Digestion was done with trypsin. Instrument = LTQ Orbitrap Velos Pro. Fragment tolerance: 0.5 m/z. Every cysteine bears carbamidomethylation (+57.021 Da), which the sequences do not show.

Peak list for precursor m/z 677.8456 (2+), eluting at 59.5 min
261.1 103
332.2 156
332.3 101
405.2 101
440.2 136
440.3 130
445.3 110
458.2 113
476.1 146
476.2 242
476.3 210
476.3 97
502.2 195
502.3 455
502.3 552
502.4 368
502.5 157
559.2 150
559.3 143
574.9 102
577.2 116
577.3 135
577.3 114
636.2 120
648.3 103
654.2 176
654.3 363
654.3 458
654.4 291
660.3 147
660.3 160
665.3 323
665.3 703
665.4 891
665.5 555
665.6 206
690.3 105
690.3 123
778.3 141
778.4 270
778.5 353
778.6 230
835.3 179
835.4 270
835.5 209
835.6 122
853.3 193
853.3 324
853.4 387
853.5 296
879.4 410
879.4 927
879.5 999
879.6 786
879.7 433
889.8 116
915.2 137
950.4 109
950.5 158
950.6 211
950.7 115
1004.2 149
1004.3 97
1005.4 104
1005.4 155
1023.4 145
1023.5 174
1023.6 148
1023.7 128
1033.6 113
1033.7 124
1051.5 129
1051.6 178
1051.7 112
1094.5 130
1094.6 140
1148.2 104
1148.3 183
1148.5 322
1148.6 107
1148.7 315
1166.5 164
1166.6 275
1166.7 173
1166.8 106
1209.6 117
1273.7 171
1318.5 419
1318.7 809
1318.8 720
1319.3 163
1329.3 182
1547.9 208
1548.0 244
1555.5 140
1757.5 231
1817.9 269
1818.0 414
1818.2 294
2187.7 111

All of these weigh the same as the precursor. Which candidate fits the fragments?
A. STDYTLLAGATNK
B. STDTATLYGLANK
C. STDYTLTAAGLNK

Choose B, STDTATLYGLANK.

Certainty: almost certain, 99%
Peak annotations: 261.1 is y_2, 332.2 is y_3, 445.3 is y_4, 502.3 is y_5, 665.4 is y_6, 778.5 is y_7, 879.5 is y_8, 440.3 is y_8++, 950.6 is y_9, 1051.6 is y_10, 1166.6 is y_11, 405.2 is b_4, 476.2 is b_5, 577.3 is b_6, 690.3 is b_7, 853.4 is b_8, 1023.5 is b_10, 1094.6 is b_11, 648.3 is y_6-NH3, 1033.7 is y_10-H2O, 1148.6 is y_11-H2O, 458.2 is b_5-H2O, 559.2 is b_6-H2O, 835.4 is b_8-H2O, 1005.4 is b_10-H2O